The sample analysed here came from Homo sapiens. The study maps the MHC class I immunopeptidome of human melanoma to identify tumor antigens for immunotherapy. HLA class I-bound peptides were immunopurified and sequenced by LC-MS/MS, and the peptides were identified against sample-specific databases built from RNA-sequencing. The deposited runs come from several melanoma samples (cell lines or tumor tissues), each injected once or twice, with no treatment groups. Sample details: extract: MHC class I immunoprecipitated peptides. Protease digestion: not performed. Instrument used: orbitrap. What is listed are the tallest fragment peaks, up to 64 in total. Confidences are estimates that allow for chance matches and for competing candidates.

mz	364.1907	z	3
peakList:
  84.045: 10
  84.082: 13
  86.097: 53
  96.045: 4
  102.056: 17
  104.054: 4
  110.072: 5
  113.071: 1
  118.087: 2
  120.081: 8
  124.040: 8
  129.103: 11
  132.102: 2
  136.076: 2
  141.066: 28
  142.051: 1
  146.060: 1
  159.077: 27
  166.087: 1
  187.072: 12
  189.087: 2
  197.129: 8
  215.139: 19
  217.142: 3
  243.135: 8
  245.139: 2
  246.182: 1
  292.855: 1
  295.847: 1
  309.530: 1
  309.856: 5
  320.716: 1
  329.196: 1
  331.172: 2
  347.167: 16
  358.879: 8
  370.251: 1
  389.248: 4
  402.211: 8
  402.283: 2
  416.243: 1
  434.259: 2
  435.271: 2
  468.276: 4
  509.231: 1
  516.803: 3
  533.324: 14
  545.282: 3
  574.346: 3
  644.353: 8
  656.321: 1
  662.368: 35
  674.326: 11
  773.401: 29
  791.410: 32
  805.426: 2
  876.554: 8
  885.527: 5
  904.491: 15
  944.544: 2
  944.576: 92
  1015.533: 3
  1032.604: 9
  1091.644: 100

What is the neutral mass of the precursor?
Taking the proton mass 1.00728 off the m/z and then multiplying by 3 gives 1089.550 Da.

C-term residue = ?
Valine (V)

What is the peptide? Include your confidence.
  GELEEMRKV, 99%

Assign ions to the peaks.
Imm-E-H2O: 84.045
Imm-K-NH3: 84.082
Imm-L/I: 86.097
Imm-E: 102.056
Imm-M: 104.054
y1: 118.087
a2: 159.077
b2: 187.072
y2: 246.182
y3: 402.283
MRK internal: 416.243
y4: 533.324
y5-H2O: 644.353
y5: 662.368
y6-H2O: 773.401
y6: 791.410
y7: 904.491
y8-H2O: 1015.533

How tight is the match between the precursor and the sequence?
Calculation gives m/z 364.1902, hence an error of +1.3 ppm.